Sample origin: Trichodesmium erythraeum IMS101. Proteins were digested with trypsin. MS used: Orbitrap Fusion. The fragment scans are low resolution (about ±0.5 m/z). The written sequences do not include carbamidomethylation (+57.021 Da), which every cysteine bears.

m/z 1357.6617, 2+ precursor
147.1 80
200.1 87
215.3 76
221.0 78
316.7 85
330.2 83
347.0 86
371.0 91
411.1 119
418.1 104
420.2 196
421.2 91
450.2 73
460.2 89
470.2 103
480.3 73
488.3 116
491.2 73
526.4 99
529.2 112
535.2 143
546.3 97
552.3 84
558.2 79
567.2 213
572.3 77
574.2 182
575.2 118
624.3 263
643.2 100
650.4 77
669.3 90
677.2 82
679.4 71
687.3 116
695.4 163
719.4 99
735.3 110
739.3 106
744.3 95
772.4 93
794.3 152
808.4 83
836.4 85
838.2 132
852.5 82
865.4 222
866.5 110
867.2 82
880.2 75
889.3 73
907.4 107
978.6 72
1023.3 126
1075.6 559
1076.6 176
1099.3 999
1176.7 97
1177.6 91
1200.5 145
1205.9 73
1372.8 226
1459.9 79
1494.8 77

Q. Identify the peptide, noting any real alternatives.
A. GYAQAM[+15.9949]ICGGTESPVTPLGLAGFSSVK (confidence 99%)

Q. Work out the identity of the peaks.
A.
147.1,y1
221.0,b2
420.2,b4 or y4
491.2,b5
567.2,y5
624.3,y6
695.4,y7
808.4,y8
865.4,y9
866.5,y9 isotope
978.6,y10
1075.6,y11
1076.6,y11 isotope
1176.7,y12
1177.6,y12 isotope
1372.8,y14
1459.9,y15

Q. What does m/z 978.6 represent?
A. Ion: y10. m/z: 978.6. Corresponds to the last 10 residues (LGLAGFSSVK), charge 1+.